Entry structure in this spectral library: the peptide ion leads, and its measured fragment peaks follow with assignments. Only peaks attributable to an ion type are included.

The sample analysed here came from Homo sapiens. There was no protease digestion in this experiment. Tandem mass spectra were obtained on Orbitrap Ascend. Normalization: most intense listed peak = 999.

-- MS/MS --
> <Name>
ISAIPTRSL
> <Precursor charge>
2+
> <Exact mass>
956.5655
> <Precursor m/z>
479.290
* (157.134 66) AI-CO internal
* (173.129 58) a2
* (183.113 80) b2-H2O
* (185.129 20) AI internal
* (201.124 33) b2
* (219.134 20) y2
* (244.166 10) a3
* (254.150 300) b3-H2O
* (272.162 29) b3
* (476.282 12) y4
* (555.327 13) y5-H2O
* (556.308 16) y5-NH3
* (573.336 999) y5
* (686.419 89) y6
* (757.458 252) y7
* (844.491 237) y8
Probability correct: 99%